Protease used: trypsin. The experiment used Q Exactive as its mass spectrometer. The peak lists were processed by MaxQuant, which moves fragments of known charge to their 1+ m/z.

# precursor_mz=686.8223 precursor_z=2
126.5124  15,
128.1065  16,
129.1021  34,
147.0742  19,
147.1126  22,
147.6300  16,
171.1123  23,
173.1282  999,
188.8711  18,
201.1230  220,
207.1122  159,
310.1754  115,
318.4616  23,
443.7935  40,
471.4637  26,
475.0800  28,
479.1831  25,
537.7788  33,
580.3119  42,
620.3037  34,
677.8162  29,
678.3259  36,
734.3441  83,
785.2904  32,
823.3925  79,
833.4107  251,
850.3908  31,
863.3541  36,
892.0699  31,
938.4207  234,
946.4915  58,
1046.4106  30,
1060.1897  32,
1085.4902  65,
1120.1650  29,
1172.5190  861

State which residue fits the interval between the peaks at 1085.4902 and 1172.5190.
A residue mass of 87.0320, that of serine (S), matches the observed gap of 87.0288.

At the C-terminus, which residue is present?
K, that is, lysine.

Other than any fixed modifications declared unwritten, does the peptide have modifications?
No modification to report.

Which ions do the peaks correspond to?
147.1126 y1; 310.1754 y2; 580.3119 y5; 823.3925 y7; 938.4207 y8; 1085.4902 y9; 1172.5190 y10; 201.1230 b2; 129.1021 y1-H2O; 173.1282 a2; 677.8162 precursor-H2O++

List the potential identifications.
1) TVSFDENGNVYK, 99%

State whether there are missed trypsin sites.
No missed sites.

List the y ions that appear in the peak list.
y1, y2, y5, y7, y8, y9 and y10.